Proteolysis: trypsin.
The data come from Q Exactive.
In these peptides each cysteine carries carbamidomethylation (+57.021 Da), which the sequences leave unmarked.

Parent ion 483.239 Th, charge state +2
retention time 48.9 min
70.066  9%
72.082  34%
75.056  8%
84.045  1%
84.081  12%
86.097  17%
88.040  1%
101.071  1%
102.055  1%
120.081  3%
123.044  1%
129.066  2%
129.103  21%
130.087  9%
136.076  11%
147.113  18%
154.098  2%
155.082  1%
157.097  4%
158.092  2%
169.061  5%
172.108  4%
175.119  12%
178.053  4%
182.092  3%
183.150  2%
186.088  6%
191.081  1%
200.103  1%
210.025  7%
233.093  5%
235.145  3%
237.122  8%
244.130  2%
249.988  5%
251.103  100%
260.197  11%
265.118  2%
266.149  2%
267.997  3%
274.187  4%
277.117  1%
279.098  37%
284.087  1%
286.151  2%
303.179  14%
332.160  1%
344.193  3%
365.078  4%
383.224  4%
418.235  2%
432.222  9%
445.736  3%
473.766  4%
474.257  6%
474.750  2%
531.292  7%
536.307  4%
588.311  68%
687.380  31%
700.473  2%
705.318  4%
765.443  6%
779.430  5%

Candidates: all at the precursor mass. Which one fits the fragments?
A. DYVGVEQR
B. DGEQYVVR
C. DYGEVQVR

A, namely DYVGVEQR. b and y ions matched to peaks: 9 for A, 2 for B and 5 for C.

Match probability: 99%
Assignments: 175.12 = y1, 303.18 = y2, 432.22 = y3, 531.29 = y4, 266.15 = y4^2, 588.31 = y5, 687.38 = y6, 344.19 = y6^2, 279.10 = b2, 158.09 = y1-17, 286.15 = y2-17, 88.04 = a1, 251.10 = a2, 129.10 = int. VG-28, 157.10 = int. VG, 72.08 = imm(V), 84.05 = imm(E-18), 101.07 = imm(Q), 102.06 = imm(E), 136.08 = imm(Y)